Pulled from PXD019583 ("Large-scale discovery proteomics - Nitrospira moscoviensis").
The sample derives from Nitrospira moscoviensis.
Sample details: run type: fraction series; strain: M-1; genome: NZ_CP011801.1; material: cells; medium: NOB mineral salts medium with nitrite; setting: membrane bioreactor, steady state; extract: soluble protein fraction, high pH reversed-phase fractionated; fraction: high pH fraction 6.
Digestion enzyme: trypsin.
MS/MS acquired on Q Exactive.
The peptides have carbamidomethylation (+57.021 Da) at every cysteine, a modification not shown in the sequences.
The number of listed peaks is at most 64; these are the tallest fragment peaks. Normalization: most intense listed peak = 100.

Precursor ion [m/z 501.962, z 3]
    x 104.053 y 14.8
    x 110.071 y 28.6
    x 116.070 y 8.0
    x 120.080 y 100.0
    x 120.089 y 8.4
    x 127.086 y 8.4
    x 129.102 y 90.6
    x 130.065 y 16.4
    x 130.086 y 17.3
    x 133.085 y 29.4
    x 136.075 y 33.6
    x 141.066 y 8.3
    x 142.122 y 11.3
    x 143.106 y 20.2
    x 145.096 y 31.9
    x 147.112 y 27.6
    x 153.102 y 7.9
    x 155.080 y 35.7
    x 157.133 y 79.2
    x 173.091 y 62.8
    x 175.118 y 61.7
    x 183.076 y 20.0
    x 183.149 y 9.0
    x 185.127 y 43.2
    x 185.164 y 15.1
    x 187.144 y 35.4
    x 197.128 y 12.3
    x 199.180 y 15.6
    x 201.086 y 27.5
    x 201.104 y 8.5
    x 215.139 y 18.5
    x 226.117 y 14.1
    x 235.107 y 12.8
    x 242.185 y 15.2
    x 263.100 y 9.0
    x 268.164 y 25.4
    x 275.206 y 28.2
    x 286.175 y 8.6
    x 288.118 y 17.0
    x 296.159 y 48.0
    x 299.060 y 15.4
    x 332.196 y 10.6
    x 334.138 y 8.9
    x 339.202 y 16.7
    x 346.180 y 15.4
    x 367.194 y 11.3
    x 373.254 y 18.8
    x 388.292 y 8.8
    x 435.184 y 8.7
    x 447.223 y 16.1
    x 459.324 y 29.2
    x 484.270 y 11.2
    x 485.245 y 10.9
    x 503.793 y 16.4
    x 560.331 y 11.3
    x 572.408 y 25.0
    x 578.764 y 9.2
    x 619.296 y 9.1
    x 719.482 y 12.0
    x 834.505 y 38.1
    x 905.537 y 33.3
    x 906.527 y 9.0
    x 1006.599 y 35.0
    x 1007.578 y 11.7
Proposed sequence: EALALTADFLALKK
Assignment confidence: high
Formula: C70H118N16O20 | Bond coverage: 11 of 13 | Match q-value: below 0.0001 | Protein: Putative Extracellular ligand-binding receptor (NITMOv2_3703, A0A0K2GGK7) | Order taken from the database: E1-A2, L3-A4
What each peak is:
    x 104.053 y 14.8 ion ?
    x 110.071 y 28.6 ion ?
    x 116.070 y 8.0 ion ?
    x 120.080 y 100.0 ion F immonium
    x 120.089 y 8.4 ion ?
    x 127.086 y 8.4 ion ?
    x 129.102 y 90.6 ion y_1-H2O
    x 130.065 y 16.4 ion ?
    x 130.086 y 17.3 ion y_1-NH3
    x 133.085 y 29.4 ion ?
    x 136.075 y 33.6 ion ?
    x 141.066 y 8.3 ion ?
    x 142.122 y 11.3 ion ?
    x 143.106 y 20.2 ion ?
    x 145.096 y 31.9 ion ?
    x 147.112 y 27.6 ion y_1
    x 153.102 y 7.9 ion ?
    x 155.080 y 35.7 ion ?
    x 157.133 y 79.2 ion ?
    x 173.091 y 62.8 ion a_2
    x 175.118 y 61.7 ion ?
    x 183.076 y 20.0 ion b_2-H2O
    x 183.149 y 9.0 ion ?
    x 185.127 y 43.2 ion ?
    x 185.164 y 15.1 ion ?
    x 187.144 y 35.4 ion ?
    x 197.128 y 12.3 ion ?
    x 199.180 y 15.6 ion ?
    x 201.086 y 27.5 ion b_2
    x 201.104 y 8.5 ion ?
    x 215.139 y 18.5 ion ?
    x 226.117 y 14.1 ion ?
    x 235.107 y 12.8 ion ?
    x 242.185 y 15.2 ion ?
    x 263.100 y 9.0 ion ?
    x 268.164 y 25.4 ion ?
    x 275.206 y 28.2 ion y_2
    x 286.175 y 8.6 ion a_3
    x 288.118 y 17.0 ion int TAD
    x 296.159 y 48.0 ion b_3-H2O
    x 299.060 y 15.4 ion ?
    x 332.196 y 10.6 ion int FLA
    x 334.138 y 8.9 ion int ADF
    x 339.202 y 16.7 ion ?
    x 346.180 y 15.4 ion ?
    x 367.194 y 11.3 ion b_4-H2O
    x 373.254 y 18.8 ion ?
    x 388.292 y 8.8 ion y_3
    x 435.184 y 8.7 ion int TADF
    x 447.223 y 16.1 ion int ADFL
    x 459.324 y 29.2 ion y_4
    x 484.270 y 11.2 ion ?
    x 485.245 y 10.9 ion ?
    x 503.793 y 16.4 ion y_9++
    x 560.331 y 11.3 ion y_10++
    x 572.408 y 25.0 ion y_5
    x 578.764 y 9.2 ion ?
    x 619.296 y 9.1 ion ?
    x 719.482 y 12.0 ion y_6
    x 834.505 y 38.1 ion y_7
    x 905.537 y 33.3 ion y_8
    x 906.527 y 9.0 ion ?
    x 1006.599 y 35.0 ion y_9
    x 1007.578 y 11.7 ion ?